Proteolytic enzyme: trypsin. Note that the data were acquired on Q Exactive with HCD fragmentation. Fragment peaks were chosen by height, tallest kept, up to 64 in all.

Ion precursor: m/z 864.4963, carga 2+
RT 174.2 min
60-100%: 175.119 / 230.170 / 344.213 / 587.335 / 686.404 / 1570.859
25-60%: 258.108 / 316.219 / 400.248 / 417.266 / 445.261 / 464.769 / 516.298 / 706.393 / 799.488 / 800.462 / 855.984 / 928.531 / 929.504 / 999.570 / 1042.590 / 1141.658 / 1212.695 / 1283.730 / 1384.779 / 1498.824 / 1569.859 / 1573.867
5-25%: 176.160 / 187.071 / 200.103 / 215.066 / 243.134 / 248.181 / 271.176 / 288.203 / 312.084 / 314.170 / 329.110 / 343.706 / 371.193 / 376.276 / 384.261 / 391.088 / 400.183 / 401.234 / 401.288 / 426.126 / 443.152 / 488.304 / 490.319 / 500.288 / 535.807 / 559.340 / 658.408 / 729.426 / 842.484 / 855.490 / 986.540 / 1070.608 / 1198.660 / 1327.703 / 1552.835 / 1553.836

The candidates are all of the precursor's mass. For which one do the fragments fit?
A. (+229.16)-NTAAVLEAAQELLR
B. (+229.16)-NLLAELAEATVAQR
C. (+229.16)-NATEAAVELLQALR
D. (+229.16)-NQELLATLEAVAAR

A, that is, (+229.16)-NTAAVLEAAQELLR.

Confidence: near certain, 99%
Assignments:
y1	175.119
int(AQ)	200.103
intact tag	230.170
int(LE)	243.134
int(QE)	258.108
y2-17	271.176
y2	288.203
int(LEA)	314.170
a1	316.219
b1	344.213
int(QEL)	371.193
y3-17	384.261
int(EAAQ)	400.183
y3	401.288
a2	417.266
b2	445.261
a3	488.304
b3	516.298
a4	559.340
b4	587.335
a5	658.408
b5	686.404
y6	729.426
b6	799.488
y7	800.462
p-18^2	855.490
p-17^2	855.984
b7	928.531
y8	929.504
b8	999.570
y9	1042.590
b9	1070.608
y10	1141.658
b10	1198.660
y11	1212.695
y12	1283.730
b11	1327.703
y13	1384.779